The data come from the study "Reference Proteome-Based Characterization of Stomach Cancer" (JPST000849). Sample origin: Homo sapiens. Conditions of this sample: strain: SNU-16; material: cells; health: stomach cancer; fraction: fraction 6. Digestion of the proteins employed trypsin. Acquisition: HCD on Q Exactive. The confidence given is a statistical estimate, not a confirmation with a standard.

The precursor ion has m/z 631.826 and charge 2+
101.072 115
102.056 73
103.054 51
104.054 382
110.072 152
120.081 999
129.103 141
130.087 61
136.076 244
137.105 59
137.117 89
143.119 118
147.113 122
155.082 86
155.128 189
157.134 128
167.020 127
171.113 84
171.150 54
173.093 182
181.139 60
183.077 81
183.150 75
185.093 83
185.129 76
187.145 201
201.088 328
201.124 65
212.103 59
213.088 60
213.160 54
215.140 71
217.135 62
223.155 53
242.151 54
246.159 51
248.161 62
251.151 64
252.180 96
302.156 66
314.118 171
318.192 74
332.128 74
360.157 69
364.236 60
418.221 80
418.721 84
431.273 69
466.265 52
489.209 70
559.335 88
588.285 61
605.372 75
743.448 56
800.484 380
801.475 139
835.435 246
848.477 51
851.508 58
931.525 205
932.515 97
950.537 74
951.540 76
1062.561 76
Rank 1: EAMMGLAQLYK(+8)
Estimated probability: 80%
Alternatives: EAMMGLAQIYK(+8) (confidence 20%)
I/L variants: identical fragment masses.
Neutral mass: 1261.637 Da
Peak assignments, assuming the first: 101.072 -> Q immonium, 102.056 -> a1, 104.054 -> M immonium, 136.076 -> Y immonium, 137.117 -> y1-H2O, 155.128 -> y1, 173.093 -> a2, 183.077 -> b2-H2O, 201.088 -> b2, 242.151 -> int. GLA, 302.156 -> int. MGL, 314.118 -> b3-H2O, 318.192 -> y2, 332.128 -> b3, 431.273 -> y3, 466.265 -> y8++, 559.335 -> y4, 743.448 -> y6, 800.484 -> y7, 931.525 -> y8, 1062.561 -> y9